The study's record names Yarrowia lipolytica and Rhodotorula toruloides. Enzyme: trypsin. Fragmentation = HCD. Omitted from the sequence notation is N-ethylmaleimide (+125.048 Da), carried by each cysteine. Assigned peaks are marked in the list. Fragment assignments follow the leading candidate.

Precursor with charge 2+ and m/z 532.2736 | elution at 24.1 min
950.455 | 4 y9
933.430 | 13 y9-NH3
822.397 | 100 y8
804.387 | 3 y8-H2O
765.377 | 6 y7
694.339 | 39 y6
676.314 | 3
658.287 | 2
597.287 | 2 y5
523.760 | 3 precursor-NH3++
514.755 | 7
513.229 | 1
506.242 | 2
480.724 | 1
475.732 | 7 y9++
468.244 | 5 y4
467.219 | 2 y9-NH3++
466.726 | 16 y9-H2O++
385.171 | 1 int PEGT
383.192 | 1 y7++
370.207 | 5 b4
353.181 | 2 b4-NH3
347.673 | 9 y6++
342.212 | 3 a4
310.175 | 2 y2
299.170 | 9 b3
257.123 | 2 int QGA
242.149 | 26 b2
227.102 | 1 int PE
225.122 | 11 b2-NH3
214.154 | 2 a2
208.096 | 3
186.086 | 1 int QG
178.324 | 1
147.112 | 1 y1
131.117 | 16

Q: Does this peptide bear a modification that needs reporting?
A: Negative.

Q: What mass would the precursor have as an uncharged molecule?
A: With 1.00728 as the proton mass, (m/z − 1.00728) × 2 = 1062.533 Da.

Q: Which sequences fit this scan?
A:
#1 LQGAPEGTYK 99%

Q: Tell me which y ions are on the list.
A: y1, y2, y4, y5, y6, y7, y8 and y9.

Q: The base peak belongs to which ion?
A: m/z 822.397 is due to y8, that is, the last 8 residues (GAPEGTYK), charge 1+.